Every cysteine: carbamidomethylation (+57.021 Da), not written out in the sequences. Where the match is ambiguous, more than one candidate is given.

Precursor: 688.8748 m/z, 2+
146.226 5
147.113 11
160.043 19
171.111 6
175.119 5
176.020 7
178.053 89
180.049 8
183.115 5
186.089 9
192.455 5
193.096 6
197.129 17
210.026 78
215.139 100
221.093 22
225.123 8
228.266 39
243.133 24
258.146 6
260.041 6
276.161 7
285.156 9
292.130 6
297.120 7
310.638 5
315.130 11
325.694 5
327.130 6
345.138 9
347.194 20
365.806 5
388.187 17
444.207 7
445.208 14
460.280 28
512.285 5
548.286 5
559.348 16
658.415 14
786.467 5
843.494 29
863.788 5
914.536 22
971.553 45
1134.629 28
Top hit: EIYGAGQVVLAEK - firm, 99%
Mods: none; Chemical formula: C62H101N15O20; Share of listed intensity explained: 55%; Bonds covered: 10 of 12; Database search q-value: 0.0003; Precursor neutral mass: 1375.735 Da; Residues the ladder does not order: E1-I2, A11-E12
Labelled peaks:
  215.139 a2
  971.553 y10
  843.494 y8
  1134.629 y11
  460.280 y4
  243.133 b2
  221.093 internal YG
  914.536 y9
  347.194 y3
  388.187 b3-H2O
  559.348 y5
  658.415 y6
  445.208 b4-H2O
  147.113 y1
  285.156 internal GQV
  186.089 internal GQ
  225.123 b2-H2O
  193.096 internal YG-CO
  258.146 y2-H2O
  292.130 internal YGA
  786.467 y7

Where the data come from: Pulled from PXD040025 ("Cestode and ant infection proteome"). The analysed material came from Temnothorax nylanderi. The proteins were cleaved with trypsin. MS2 spectra: HCD, acquired on Q Exactive HF.